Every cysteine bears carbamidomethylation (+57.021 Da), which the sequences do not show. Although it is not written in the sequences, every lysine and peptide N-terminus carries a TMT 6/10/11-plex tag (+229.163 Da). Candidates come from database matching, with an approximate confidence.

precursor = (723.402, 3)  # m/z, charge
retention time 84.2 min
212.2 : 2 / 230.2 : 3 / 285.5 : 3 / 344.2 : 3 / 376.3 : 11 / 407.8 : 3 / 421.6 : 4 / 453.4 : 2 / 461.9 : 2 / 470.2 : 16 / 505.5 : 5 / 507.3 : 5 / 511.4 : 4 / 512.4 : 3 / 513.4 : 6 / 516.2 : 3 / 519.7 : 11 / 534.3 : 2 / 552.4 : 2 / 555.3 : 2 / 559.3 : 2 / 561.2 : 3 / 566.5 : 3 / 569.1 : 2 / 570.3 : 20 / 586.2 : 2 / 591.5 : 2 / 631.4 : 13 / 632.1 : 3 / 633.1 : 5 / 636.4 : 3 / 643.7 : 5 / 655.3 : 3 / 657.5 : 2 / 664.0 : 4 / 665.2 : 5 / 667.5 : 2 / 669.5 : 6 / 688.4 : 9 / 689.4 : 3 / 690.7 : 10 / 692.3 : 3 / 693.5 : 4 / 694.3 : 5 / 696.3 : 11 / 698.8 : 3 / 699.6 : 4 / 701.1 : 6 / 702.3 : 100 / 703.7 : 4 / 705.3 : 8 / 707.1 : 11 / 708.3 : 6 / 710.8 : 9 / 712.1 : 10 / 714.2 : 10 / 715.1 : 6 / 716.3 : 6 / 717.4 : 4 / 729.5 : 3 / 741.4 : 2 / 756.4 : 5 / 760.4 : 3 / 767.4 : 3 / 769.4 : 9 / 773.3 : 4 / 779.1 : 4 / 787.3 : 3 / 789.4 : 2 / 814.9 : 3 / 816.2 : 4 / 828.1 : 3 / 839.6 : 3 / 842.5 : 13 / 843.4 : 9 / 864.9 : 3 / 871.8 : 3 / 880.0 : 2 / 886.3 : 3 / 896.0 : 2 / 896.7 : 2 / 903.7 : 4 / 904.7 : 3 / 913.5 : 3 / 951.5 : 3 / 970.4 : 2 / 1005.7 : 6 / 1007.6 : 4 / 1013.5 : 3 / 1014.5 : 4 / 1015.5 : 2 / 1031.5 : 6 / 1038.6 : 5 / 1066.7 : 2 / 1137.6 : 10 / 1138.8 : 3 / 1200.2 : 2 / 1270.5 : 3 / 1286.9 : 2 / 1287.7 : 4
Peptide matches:
1. ISSNPNPVVQM(ox)SVGHK [99%]
Modified residues: oxidation on M11
Formula: C88[13C]8H160N24[15N]2O28S
Taxon: Homo sapiens
Precursor neutral mass: 2167.184 Da
Interpreted peaks:
  570.3 y(3)
  470.2 b(7)++
  631.4 b(4)
  842.5 b(6)
  519.7 b(8)++
  707.1 b(11)++
  376.3 y(1)
  712.1 y(11)-H2O++
  1137.6 b(9)
  769.4 y(12)++
  1031.5 y(7)
  513.4 y(2)
  669.5 y(4)
  1038.6 b(8)
  756.4 y(5)
  1014.5 y(7)-NH3
  664.0 y(10)++
  1138.8 b(9) isotope
  1013.5 y(7)-H2O
  913.5 y(15)++
  1015.5 y(7)-NH3 isotope

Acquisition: The biological source of the sample is Homo sapiens. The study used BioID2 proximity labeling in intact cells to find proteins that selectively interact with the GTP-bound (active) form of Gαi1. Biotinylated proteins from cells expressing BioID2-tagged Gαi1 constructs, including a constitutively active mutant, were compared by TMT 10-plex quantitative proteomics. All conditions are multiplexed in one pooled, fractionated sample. Proteolysis: trypsin. MS2 spectra: CID, acquired on Orbitrap Fusion. The fragment scans are low resolution (about ±0.5 m/z).